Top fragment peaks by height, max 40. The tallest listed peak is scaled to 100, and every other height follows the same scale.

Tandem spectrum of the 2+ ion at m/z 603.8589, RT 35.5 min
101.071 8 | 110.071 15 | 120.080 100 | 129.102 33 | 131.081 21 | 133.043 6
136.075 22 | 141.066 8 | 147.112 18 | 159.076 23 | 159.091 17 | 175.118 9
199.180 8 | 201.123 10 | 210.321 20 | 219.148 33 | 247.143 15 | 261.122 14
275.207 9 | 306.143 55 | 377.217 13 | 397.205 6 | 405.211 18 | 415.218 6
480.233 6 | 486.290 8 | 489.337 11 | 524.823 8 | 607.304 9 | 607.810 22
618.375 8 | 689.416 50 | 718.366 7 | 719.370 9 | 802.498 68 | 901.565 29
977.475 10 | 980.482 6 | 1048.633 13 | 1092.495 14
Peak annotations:
* 147.112 = y1 +K
* 275.207 = y2 +K
* 489.337 = y4 +TL
* 618.375 = y5 +E
* 689.416 = y6 +A
* 802.498 = y7 +I
* 901.565 = y8 +V
* 1048.633 = y9 +F
* 524.823 = y9^2
* 159.076 = b2 +SA
* 306.143 = b3 +F
* 405.211 = b4 +V
* 718.366 = b7 +IAE
* 129.102 = y1-18
* 141.066 = b2-18
* 131.081 = a2
* 377.217 = a4
* 219.148 = int(FV-28)
* 247.143 = int(FV)
* 415.218 = int(IAET)
* 120.080 = Imm-F
Plausible peptides: {"SAFVIAETLKK": "99%"}
PTMs: none
Elemental formula: C56H95N13O16
Calculated mass: 1205.7020 Da
Cleavages seen: 8 of 10
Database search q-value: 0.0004
Source protein: Reticulocalbin-2-like (LOC116288785, A0A6P8HFX3)
Neutral mass: 1205.703 Da
Cleavage: one end was not made by the enzyme
Residues whose order the peaks leave open: S1-A2, T8-L9

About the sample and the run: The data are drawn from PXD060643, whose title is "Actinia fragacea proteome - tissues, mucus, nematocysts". The sample derives from Actinia fragacea. Enzymatic digestion was performed using trypsin. The mass spectrometer used for acquisition was Q Exactive HF.